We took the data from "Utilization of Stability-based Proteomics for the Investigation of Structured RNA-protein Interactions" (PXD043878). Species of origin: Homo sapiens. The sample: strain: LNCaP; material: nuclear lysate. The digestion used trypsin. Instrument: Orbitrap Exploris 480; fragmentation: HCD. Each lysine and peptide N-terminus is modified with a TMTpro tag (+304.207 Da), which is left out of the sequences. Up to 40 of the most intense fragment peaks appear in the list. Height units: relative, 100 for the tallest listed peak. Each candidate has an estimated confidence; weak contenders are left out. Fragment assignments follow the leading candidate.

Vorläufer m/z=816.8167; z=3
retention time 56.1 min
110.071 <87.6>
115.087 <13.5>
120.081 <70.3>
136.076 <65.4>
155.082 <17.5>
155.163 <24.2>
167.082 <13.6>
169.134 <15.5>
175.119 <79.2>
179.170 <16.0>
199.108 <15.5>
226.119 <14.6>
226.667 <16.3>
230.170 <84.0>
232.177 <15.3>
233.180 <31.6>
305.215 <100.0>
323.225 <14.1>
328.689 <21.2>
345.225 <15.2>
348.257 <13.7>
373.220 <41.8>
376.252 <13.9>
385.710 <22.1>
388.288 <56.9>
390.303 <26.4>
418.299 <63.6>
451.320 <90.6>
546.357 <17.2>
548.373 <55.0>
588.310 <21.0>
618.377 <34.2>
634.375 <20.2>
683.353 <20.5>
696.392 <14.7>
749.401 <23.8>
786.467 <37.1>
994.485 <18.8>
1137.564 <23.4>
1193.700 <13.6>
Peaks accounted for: 451.320 y1 +K, 418.299 b1 +L, 634.375 b3 +TD, 390.303 a1, 120.081 imm. F, 305.215 whole tag
Leading candidate: LTDKNLGFQMLQK
Confidence in the match: 90%
Mods: only the fixed ones | Molecular formula: C92[13C]21H189N21[15N]6O29S | Monoisotopic mass: 2447.4392 Da | Backbone bonds with an ion: 3 of 12 | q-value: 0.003 | Observed mass: 2447.428 Da | Order taken from the database: T2-D3, K4-Q12